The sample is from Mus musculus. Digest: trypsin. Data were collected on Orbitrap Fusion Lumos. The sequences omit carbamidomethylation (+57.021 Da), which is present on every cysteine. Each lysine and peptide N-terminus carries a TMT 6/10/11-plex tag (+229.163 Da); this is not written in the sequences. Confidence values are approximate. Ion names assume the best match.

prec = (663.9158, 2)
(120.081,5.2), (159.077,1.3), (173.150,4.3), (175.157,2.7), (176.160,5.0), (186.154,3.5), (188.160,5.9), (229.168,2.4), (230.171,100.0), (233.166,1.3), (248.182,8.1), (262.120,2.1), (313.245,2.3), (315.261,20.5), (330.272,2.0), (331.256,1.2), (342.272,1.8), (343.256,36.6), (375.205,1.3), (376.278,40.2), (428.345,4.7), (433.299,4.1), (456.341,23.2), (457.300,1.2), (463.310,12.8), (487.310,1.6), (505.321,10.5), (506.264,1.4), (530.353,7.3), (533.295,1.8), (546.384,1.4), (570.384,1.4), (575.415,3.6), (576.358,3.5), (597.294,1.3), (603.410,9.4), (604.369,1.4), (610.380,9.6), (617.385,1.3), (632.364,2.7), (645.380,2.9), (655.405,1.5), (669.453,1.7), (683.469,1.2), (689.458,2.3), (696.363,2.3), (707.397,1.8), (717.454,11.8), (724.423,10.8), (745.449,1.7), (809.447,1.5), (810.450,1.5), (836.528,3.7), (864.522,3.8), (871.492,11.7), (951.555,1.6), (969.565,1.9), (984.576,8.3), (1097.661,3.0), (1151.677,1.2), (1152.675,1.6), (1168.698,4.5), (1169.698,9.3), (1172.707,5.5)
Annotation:
376.278  y1
463.310  y2
610.380  y3
724.423  y4
871.492  y5
984.576  y6
343.256  b1
456.341  b2
603.410  b3
717.454  b4
864.522  b5
951.555  b6
707.397  y4-NH3
315.261  a1
428.345  a2
575.415  a3
689.458  a4
836.528  a5
655.405  prec-NH3(2+)
262.120  internal FN
375.205  internal LFN
120.081  immonium F
230.171  whole tag
Best candidate: LLFNFSK
How sure: 99%
Runners-up: none
Molecular formula: C59[13C]8H105N11[15N]2O14; Calculated mass: 1325.8113 Da; Precursor error: +4.3 ppm; Intensity explained: 73%; Bond coverage: 6 of 6; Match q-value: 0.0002; Protein: Electrogenic sodium bicarbonate cotransporter 1 (Slc4a4, O88343); Measured neutral mass: 1325.817 Da; Residues whose order the peaks leave open: none